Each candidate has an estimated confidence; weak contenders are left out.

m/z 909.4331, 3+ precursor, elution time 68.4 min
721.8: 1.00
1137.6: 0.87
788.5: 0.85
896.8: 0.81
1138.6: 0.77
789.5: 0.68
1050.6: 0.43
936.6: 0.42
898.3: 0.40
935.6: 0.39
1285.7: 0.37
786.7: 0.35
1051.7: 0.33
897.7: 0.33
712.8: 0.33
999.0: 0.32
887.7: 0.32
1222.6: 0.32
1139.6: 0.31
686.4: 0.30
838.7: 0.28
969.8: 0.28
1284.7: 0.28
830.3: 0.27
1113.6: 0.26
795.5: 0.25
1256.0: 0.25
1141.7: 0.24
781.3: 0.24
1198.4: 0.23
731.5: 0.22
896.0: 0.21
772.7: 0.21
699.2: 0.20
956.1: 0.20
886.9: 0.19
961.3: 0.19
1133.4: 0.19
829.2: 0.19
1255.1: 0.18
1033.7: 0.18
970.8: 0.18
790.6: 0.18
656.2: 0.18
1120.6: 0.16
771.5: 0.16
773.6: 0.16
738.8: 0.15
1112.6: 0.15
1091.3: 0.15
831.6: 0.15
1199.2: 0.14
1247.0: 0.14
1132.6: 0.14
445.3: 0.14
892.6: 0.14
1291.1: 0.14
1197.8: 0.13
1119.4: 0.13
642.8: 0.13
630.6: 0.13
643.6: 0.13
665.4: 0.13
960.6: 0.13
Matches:
* IGIFDN(+0.98)HSLDGSNAFSDFGTNALNAK: favoured
* IGIFDNHSLDGSN(+0.98)AFSDFGTNALNAK: outside chance
The doubt is over which residue is modified.
Source protein: Porin (BAE27_08655, A0A1E7YM41)
Protein positions: 178-203
Organism: Acidithiobacillus caldus
Observed mass: 2725.277 Da
Peak identities, taking the likeliest candidate:
445.3	y4+
630.6	y6+
686.4	b13++
721.8	b14++
731.5	y7+
771.5	y8-NH3+
788.5	y8+
795.5	b15++
896.8	b17++
935.6	y9+
1033.7	y20++ or y10-NH3+
1050.6	y10+
1051.7	y10+ isotope
1091.3	y21++
1113.6	b10+
1120.6	y11-NH3+
1132.6	b22-H2O++
1137.6	y11+
1138.6	y11+ isotope
1141.7	b22++
1198.4	b23++
1255.1	b24++
1284.7	y12+

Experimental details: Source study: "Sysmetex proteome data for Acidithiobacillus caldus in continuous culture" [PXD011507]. The analysed material came from Acidithiobacillus caldus. Conditions of this sample: strain: DSM 8584; genome: GCF_000175575.2; setting: axenic continuous culture, 38 °C; medium: Mackintosh basal salt medium with 5 mM potassium tetrathionate, pH 2.0. The digest was prepared with trypsin. Precursors were fragmented using CID; instrument: LTQ Orbitrap Elite. Fragment m/z values are accurate only to about 0.5.